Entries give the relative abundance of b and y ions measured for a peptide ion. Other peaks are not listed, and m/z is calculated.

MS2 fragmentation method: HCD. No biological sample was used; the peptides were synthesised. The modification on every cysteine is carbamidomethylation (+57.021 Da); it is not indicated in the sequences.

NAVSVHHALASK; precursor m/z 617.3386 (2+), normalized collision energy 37
> 147.113 = 260 y_1
> 186.087 = 999 b_2
> 234.145 = 410 y_2
> 285.156 = 430 b_3
> 305.182 = 220 y_3
> 372.188 = 80 b_4
> 373.191 = 40 b_7++
> 382.214 = 170 y_7++
> 408.709 = 60 b_8++
> 418.266 = 140 y_4
> 465.251 = 30 b_9++
> 475.264 = 120 y_9++
> 489.303 = 270 y_5
> 524.799 = 110 y_10++
> 608.315 = 140 b_6
> 626.362 = 470 y_6
> 763.421 = 380 y_7
> 816.411 = 160 b_8
> 862.489 = 130 y_8
> 929.495 = 80 b_9
> 949.521 = 490 y_9
> 1000.532 = 60 b_10
> 1048.590 = 160 y_10
> 1119.627 = 30 y_11

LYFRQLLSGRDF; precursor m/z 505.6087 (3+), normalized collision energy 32
> 166.086 = 40 y_1
> 277.155 = 50 b_2
> 281.113 = 20 y_2
> 291.138 = 10 y_5++
> 354.695 = 40 b_5++
> 494.236 = 80 y_4
> 546.301 = 190 y_9++
> 580.324 = 30 b_4
> 581.268 = 490 y_5
> 619.836 = 999 y_10++
> 694.352 = 160 y_6
> 701.367 = 619 y_11++
> 708.383 = 110 b_5
> 807.436 = 20 y_7
> 821.467 = 110 b_6
> 935.495 = 30 y_8

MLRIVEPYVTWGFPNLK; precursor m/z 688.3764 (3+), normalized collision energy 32
> 147.113 = 50 y_1
> 201.120 = 70 b_3++
> 245.132 = 20 b_2
> 260.197 = 60 y_2
> 371.718 = 50 b_6++
> 374.240 = 40 y_3
> 401.233 = 40 b_3
> 420.244 = 430 b_7++
> 431.235 = 70 y_7++
> 471.293 = 809 y_4
> 481.758 = 30 y_8++
> 501.776 = 90 b_8++
> 514.317 = 30 b_4
> 551.310 = 60 b_9++
> 601.834 = 100 b_10++
> 613.385 = 140 b_5
> 618.361 = 190 y_5
> 661.351 = 10 y_11++
> 675.382 = 999 y_6
> 723.384 = 10 b_12++
> 742.428 = 539 b_6
> 839.481 = 60 b_7
> 861.462 = 400 y_7
> 962.509 = 470 y_8
> 1002.544 = 639 b_8
> 1061.578 = 90 y_9
> 1101.613 = 210 b_9
> 1202.660 = 160 b_10

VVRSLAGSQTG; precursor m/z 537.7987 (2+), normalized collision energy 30
> 177.087 = 669 y_2
> 199.144 = 150 b_2
> 305.146 = 60 y_3
> 355.245 = 90 b_3
> 385.730 = 130 b_8++
> 449.759 = 120 b_9++
> 500.283 = 250 b_10++
> 555.361 = 270 b_5
> 626.398 = 490 b_6
> 683.420 = 509 b_7
> 770.452 = 509 b_8
> 876.453 = 250 y_9
> 898.510 = 999 b_9
> 975.522 = 50 y_10

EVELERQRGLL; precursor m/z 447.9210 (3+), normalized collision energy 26
> 132.102 = 70 y_1
> 229.118 = 10 b_2
> 371.738 = 60 y_6++
> 436.259 = 290 y_7++
> 492.801 = 529 y_8++
> 557.322 = 999 y_9++
> 606.857 = 70 y_10++

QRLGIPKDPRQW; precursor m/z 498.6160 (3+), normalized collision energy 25
> 205.097 = 15 y_1
> 293.658 = 30 y_4++
> 333.208 = 45 b_6++
> 351.172 = 15 y_5++
> 397.256 = 30 b_7++
> 454.769 = 999 b_8++
> 455.272 = 462 b_4
> 463.746 = 581 y_7++
> 568.357 = 716 b_5
> 581.346 = 15 b_10++
> 586.310 = 910 y_4
> 645.375 = 15 b_11++
> 701.337 = 134 y_5
> 829.432 = 45 y_6
> 926.484 = 45 y_7

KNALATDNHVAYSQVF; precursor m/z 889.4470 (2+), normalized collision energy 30
> 166.086 = 200 y_1
> 243.145 = 130 b_2
> 265.155 = 210 y_2
> 314.182 = 140 b_3
> 393.213 = 60 y_3
> 427.266 = 170 b_4
> 483.244 = 589 b_9++
> 498.303 = 200 b_5
> 532.778 = 490 b_10++
> 568.296 = 969 b_11++
> 599.351 = 80 b_6
> 649.828 = 549 b_12++
> 693.344 = 480 b_13++
> 714.378 = 190 b_7
> 757.373 = 999 b_14++
> 806.908 = 679 b_15++
> 828.421 = 130 b_8
> 965.480 = 300 b_9
> 1064.548 = 430 b_10
> 1135.585 = 310 b_11
> 1179.543 = 40 y_10
> 1280.591 = 70 y_11
> 1298.649 = 190 b_12
> 1351.628 = 110 y_12
> 1385.681 = 90 b_13

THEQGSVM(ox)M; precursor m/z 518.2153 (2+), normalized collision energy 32
> 150.058 = 621 y_1
> 239.114 = 611 b_2
> 297.094 = 788 y_2
> 320.638 = 78 b_6++
> 368.156 = 411 b_3
> 396.162 = 44 y_3
> 496.215 = 266 b_4
> 553.237 = 266 b_5
> 640.269 = 755 b_6
> 739.337 = 999 b_7
> 886.372 = 189 b_8